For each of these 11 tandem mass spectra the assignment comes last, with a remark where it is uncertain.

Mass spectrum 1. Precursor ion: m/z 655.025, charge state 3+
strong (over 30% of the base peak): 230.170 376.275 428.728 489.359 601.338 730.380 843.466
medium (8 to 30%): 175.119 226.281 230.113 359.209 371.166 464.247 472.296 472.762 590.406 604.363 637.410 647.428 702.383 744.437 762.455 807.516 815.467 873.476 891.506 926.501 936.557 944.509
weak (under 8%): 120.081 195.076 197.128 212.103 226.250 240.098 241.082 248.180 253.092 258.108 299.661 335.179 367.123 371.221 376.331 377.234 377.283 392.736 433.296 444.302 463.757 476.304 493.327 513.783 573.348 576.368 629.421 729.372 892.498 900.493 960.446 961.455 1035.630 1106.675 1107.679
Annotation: internal TQ-H2O at 212.10 | internal TQ at 230.11 | whole tag at 230.17 | internal QE-H2O at 240.10 | internal QE at 258.11 | b1 at 359.21 | y1 at 376.28 | a2 at 444.30 | b2 at 472.30 | y2 at 489.36 | a3 at 573.35 | y3 at 590.41 | b3 at 601.34 | y4-H2O at 629.42 | y4 at 647.43 | a4 at 702.38 | b4 at 730.38 | y5-H2O at 744.44 | y5 at 762.46 | a5 at 815.47 | b5 at 843.47 | b6-H2O at 926.50 | b6 at 944.51
Candidate: (+229.16)-EIEELTQEN(+0.98)GTLK(+229.16)
Match confidence: highly likely
Other contenders: none close
Calculated mass: 1962.0563 Da | Protein: Centromere protein F (CENPF, P49454) | Measured neutral mass: 1962.053 Da

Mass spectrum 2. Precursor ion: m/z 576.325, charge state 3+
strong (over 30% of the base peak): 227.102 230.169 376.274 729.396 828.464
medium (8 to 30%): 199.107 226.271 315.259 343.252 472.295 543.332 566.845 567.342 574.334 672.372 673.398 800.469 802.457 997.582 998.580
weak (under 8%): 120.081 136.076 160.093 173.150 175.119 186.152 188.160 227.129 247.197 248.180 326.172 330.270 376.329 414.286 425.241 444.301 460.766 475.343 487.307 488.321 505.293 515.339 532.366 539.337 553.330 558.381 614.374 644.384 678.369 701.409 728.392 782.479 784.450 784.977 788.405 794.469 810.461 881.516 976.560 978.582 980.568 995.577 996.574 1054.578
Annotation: internal PE-CO at 199.11 | internal PE at 227.10 | whole tag at 230.17 | a1 at 315.26 | internal VPE at 326.17 | b1 at 343.25 | y1 at 376.27 | internal VPEV at 425.24 | a2 at 444.30 | b2 at 472.30 | y2 at 487.31 | a3 at 515.34 | b3 at 543.33 | y3 at 574.33 | a4 at 644.38 | b4 at 672.37 | y4 at 673.40 | b5 at 729.40 | y5-H2O at 784.45 | a6 at 800.47 | y5 at 802.46 | b6-H2O at 810.46 | b6 at 828.46 | y7-H2O at 980.57 | y7 at 998.58
Candidate: (+229.16)-LEAEGVPEVSE(-18.01)K(+229.16)
Match confidence: about even
Other contenders: (+229.16)-LEAEGVPEVS(-18.01)EK(+229.16), about even
Protein: Glutaredoxin-3 (GLRX3, O76003) | Measured neutral mass: 1725.953 Da

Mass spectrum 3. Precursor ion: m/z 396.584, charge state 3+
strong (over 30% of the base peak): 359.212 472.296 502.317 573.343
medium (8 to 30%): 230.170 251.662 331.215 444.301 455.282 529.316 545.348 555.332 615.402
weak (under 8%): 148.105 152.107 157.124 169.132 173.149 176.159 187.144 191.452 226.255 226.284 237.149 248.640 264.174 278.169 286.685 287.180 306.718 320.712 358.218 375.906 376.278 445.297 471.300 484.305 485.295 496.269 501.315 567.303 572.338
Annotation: whole tag at 230.17 | y3²⁺ at 251.66 | a1 at 331.22 | b1 at 359.21 | y1 at 376.28 | a2 at 444.30 | y2 at 445.30 | b2 at 472.30 | y3-H2O at 484.31 | y3-NH3 at 485.30 | y3 at 502.32 | a3 at 545.35 | b3-H2O at 555.33 | b3 at 573.34 | y4 at 615.40
Candidate: (+229.16)-ELTIGS(-18.01)K(+229.16)
Match confidence: more likely than not
Other contenders: (+229.16)-ELTLGS(-18.01)K(+229.16), less likely
Measured neutral mass: 1186.730 Da

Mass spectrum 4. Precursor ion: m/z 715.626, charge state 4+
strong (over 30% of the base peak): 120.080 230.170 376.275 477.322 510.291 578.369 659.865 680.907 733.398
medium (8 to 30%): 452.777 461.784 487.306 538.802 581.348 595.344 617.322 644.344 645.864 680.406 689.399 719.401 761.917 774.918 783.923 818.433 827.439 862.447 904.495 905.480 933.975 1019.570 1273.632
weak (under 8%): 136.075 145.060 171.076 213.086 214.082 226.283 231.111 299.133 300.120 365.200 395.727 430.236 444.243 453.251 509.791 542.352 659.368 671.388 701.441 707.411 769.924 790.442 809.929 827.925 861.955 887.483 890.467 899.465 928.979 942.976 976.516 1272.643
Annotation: no assignments
Candidate: no peptide assigned
Measured neutral mass: 2858.475 Da

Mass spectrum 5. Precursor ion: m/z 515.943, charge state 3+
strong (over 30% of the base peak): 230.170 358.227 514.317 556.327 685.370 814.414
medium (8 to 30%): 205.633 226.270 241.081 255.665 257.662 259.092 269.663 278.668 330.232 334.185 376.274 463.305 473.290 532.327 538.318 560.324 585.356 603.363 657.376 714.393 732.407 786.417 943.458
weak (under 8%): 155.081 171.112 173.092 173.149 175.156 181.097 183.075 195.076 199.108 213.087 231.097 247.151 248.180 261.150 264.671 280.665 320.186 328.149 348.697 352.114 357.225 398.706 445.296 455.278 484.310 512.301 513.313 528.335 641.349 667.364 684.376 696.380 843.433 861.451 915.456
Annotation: internal PT-CO at 171.11 | internal PT-H2O at 181.10 | internal PT at 199.11 | internal TE-H2O at 213.09 | whole tag at 230.17 | internal TE at 231.10 | internal EE-H2O at 241.08 | y3-H2O²⁺ at 257.66 | internal EE at 259.09 | internal PTE at 328.15 | a1 at 330.23 | b1 at 358.23 | y1 at 376.27 | y2-H2O at 445.30 | b2 at 455.28 | y2 at 463.31 | y3-H2O at 514.32 | a3 at 528.34 | y3 at 532.33 | b3-H2O at 538.32 | b3 at 556.33 | y4-H2O at 585.36 | y4 at 603.36 | a4 at 657.38 | b4-H2O at 667.36 | b4 at 685.37 | y5-H2O at 714.39 | y5 at 732.41 | a5 at 786.42 | b5 at 814.41 | y6-H2O at 843.43 | y6 at 861.45 | a6 at 915.46 | b6 at 943.46
Candidate: (+229.16)-QPTEEEAS(-18.01)SK(+229.16)
Match confidence: more likely than not
Other contenders: (+229.16)-QPTEEEASS(-18.01)K(+229.16), less likely
Protein: Splicing factor 3A subunit 1 (SF3A1, Q15459) | Measured neutral mass: 1544.807 Da

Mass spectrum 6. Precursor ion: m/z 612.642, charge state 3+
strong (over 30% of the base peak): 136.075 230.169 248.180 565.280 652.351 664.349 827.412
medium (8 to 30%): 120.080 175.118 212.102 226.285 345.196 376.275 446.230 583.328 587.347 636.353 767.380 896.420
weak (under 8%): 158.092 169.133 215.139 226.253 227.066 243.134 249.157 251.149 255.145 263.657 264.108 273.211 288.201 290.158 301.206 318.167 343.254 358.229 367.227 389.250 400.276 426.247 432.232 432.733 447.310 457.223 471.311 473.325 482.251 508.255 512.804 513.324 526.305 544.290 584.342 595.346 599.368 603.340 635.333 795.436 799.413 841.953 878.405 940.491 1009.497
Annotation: immonium Y at 136.08 | y1-NH3 at 158.09 | y1 at 175.12 | internal TL at 215.14 | whole tag at 230.17 | internal LE at 243.13 | y4-NH3²⁺ at 255.15 | y4²⁺ at 263.66 | internal S(-18.01)GH at 264.11 | y2 at 288.20 | y6-NH3²⁺ at 318.17 | b1 at 345.20 | y3 at 389.25 | b2 at 508.26 | y4 at 526.31 | b3 at 565.28 | y5 at 583.33 | a4 at 636.35 | y6 at 652.35 | b4 at 664.35 | y7 at 767.38 | a5 at 799.41 | b5 at 827.41 | y8-H2O at 878.41 | y8 at 896.42 | b6 at 940.49 | y9 at 1009.50
Candidate: (+229.16)-DYGVYLEDS(-18.01)GHTLR
Match confidence: highly likely
Other contenders: none close
Calculated mass: 1834.9053 Da | Protein: Peroxiredoxin-4 (PRDX4, Q13162) | Measured neutral mass: 1834.904 Da

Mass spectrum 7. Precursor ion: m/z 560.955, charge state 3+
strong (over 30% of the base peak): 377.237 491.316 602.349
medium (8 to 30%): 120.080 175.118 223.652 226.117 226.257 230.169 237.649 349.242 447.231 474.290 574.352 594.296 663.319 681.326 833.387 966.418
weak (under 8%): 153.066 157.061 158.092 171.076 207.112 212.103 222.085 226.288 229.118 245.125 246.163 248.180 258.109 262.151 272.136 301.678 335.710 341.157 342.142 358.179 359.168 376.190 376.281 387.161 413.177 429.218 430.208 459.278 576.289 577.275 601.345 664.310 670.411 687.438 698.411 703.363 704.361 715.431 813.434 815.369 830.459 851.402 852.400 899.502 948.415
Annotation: immonium F at 120.08 | internal ST(-18.01)-H2O at 153.07 | y1-NH3 at 158.09 | internal ST(-18.01) at 171.08 | y1 at 175.12 | internal PQ at 226.12 | internal LD at 229.12 | whole tag at 230.17 | y2-NH3 at 245.13 | internal ST(-18.01)S at 258.11 | y2 at 262.15 | a1 at 349.24 | y3-H2O at 358.18 | y3-NH3 at 359.17 | y3 at 376.19 | b1 at 377.24 | y4-H2O at 429.22 | y4-NH3 at 430.21 | y4 at 447.23 | b2 at 474.29 | a3 at 574.35 | y5-H2O at 576.29 | y5-NH3 at 577.28 | y5 at 594.30 | b3 at 602.35 | y6-H2O at 663.32 | y6-NH3 at 664.31 | y6 at 681.33 | a4 at 687.44 | b4-NH3 at 698.41 | b4 at 715.43 | b5-NH3 at 813.43 | b5 at 830.46 | y8-H2O at 833.39 | y8 at 851.40 | y9-H2O at 948.42 | y9 at 966.42
Candidate: (+229.16)-FPQLDST(-18.01)SFANSR
Match confidence: about even
Other contenders: (+229.16)-FPQLDS(-18.01)TSFANSR, about even; (+229.16)-FPQLDSTS(-18.01)FANSR, less likely
Protein: Fatty acid synthase (FASN, P49327) | Measured neutral mass: 1679.843 Da

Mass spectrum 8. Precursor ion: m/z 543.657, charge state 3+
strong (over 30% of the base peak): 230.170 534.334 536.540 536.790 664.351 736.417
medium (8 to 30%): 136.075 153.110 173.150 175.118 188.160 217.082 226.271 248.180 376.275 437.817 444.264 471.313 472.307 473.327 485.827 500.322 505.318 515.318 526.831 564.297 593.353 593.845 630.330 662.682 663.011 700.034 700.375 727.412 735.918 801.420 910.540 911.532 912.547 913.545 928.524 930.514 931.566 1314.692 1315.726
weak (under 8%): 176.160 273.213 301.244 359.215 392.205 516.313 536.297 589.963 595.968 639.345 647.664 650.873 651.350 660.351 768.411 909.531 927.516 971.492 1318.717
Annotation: whole tag at 230.17 | a1 at 301.24 | y1 at 376.28 | b2 at 444.26 | y4²⁺ at 500.32 | y2 at 505.32 | y6²⁺ at 593.35 | b4 at 630.33 | y7²⁺ at 650.87
Candidate: (+229.16)-VN(+0.98)GEHK(+229.16)EK(+229.16)
Match confidence: more likely than not
Other contenders: none close
Measured neutral mass: 1627.949 Da

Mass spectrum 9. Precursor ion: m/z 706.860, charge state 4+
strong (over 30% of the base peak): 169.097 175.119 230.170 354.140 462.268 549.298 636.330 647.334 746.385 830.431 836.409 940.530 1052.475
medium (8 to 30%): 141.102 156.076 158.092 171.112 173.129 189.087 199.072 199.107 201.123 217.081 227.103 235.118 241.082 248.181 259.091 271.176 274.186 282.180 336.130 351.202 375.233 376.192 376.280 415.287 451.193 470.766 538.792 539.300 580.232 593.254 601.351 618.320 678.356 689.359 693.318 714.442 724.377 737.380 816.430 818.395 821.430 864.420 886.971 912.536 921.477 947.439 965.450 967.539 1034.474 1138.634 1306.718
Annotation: internal PA-CO at 141.10 | y1-NH3 at 158.09 | internal PA at 169.10 | internal IG at 171.11 | internal LS-CO at 173.13 | y1 at 175.12 | a2 at 189.09 | b2-H2O at 199.07 | internal PT at 199.11 | internal LS at 201.12 | b2 at 217.08 | internal PE at 227.10 | whole tag at 230.17 | internal HP at 235.12 | internal EE-H2O at 241.08 | internal EE at 259.09 | y2-NH3 at 271.18 | internal PAL at 282.18 | b3-H2O at 336.13 | b3 at 354.14 | y3 at 375.23 | internal GK(+229.16) at 415.29 | b4 at 451.19 | y4 at 462.27 | y5 at 549.30 | b5 at 580.23 | internal GEGK(+229.16) at 601.35 | y6-H2O at 618.32 | y6 at 636.33 | b10²⁺ at 647.33 | y7-H2O at 689.36 | b6 at 693.32 | b12-H2O²⁺ at 737.38 | b12²⁺ at 746.39 | y8-H2O at 818.40 | b14-H2O²⁺ at 821.43 | b14²⁺ at 830.43 | y8 at 836.41 | b15²⁺ at 886.97 | b16-H2O²⁺ at 921.48 | y9-H2O at 947.44 | y9 at 965.45 | y10-H2O at 1034.47 | y10 at 1052.48
Candidate: TDHPEIGEGK(+229.16)PTPALSEEASSSSIR
Match confidence: almost certain
Other contenders: none close
Calculated mass: 2823.4089 Da | Protein: MICOS complex subunit MIC60 (IMMT, Q16891) | Measured neutral mass: 2823.411 Da

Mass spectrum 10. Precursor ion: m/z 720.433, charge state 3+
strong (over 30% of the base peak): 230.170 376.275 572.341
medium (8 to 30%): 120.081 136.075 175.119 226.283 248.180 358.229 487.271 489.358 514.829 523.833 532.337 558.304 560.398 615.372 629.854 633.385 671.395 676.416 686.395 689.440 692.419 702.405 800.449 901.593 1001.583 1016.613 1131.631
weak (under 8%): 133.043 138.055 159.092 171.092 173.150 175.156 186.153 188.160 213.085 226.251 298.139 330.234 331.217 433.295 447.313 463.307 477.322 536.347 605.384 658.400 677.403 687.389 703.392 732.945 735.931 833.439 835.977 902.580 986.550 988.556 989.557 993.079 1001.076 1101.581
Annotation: whole tag at 230.17 | a1 at 330.23 | b1 at 358.23 | y1 at 376.28 | b2 at 487.27 | y2 at 489.36 | b5²⁺ at 514.83 | b3 at 558.30 | y3 at 560.40 | b6²⁺ at 572.34 | b7²⁺ at 629.85 | b4 at 671.40 | b8-H2O²⁺ at 677.40 | b8²⁺ at 686.40 | y4 at 689.44 | b9²⁺ at 735.93 | b10²⁺ at 800.45 | b11²⁺ at 835.98 | y6 at 901.59 | y7 at 1016.61 | y8 at 1131.63
Candidate: (+229.16)-QEALK(+229.16)N(+0.98)DLVEALK(+229.16)
Match confidence: almost certain
Other contenders: none close
Calculated mass: 2158.2818 Da | Protein: F-actin-capping protein subunit beta (CAPZB, P47756) | Measured neutral mass: 2158.277 Da

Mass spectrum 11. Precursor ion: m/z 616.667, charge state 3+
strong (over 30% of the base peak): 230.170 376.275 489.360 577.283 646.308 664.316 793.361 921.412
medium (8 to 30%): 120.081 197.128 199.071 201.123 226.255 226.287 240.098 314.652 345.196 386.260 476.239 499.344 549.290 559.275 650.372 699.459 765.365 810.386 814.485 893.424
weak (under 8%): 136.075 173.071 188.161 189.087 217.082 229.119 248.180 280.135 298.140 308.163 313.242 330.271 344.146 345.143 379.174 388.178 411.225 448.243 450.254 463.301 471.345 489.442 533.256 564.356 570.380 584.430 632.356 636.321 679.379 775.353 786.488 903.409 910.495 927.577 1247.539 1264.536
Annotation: no assignments
Candidate: unassigned
Measured neutral mass: 1846.979 Da

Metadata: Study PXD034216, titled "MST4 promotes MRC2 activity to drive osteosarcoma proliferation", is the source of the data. The specimen is from Homo sapiens. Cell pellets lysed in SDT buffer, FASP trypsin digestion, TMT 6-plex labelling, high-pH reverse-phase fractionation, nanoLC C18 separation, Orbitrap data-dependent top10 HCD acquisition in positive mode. The sample: strain: SaOS-2; material: osteosarcoma cells; tmt mix: MST4 overexpression and empty vector control, three replicates each. The protease used was trypsin. Instrument = Orbitrap Fusion; fragmentation = HCD.